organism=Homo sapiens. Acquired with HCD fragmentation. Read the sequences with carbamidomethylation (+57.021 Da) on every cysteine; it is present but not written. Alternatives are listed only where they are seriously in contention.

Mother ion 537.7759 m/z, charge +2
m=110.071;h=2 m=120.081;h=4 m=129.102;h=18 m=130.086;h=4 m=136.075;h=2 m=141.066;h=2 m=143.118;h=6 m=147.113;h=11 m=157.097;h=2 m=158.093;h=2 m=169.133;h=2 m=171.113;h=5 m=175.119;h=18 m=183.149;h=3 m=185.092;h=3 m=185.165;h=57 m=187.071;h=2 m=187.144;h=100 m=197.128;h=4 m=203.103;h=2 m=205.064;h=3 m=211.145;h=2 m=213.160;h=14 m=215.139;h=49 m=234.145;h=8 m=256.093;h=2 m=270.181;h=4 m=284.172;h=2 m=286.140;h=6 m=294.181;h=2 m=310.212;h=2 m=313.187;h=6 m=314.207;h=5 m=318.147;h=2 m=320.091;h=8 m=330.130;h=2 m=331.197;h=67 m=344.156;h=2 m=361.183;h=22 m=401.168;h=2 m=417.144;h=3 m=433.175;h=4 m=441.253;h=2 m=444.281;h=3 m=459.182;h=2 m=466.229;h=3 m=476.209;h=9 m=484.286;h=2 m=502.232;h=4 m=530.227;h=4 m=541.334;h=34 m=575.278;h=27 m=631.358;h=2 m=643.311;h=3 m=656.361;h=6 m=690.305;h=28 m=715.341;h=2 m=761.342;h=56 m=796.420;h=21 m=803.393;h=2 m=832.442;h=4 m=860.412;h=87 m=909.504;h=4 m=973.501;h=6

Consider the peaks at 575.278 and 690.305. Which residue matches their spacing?
The step is 115.027; aspartate (D) has residue mass 115.027 and matches it.

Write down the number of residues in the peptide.
Peptide length = 10 residues.

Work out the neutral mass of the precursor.
A neutral mass of 1073.537 Da follows from (m/z − 1.00728) × 2.

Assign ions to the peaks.
internal VA-CO: 143.118
y_1-NH3: 158.093
internal VA: 171.113
y_1: 175.119
internal LV-CO: 185.165
internal AD: 187.071
a_2: 187.144
b_2-H2O: 197.128
internal LV: 213.160
b_2: 215.139
internal VAD: 286.140
b_3: 314.207
internal DVN(deam): 330.130
y_3-NH3: 344.156
y_3: 361.183
internal ADVN(deam): 401.168
y_4-NH3: 459.182
y_4: 476.209
y_5: 575.278
y_6: 690.305
y_7: 761.342
y_8: 860.412
y_9: 973.501

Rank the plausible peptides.
1) TLVADVN(deam)ADR (prob. 99%)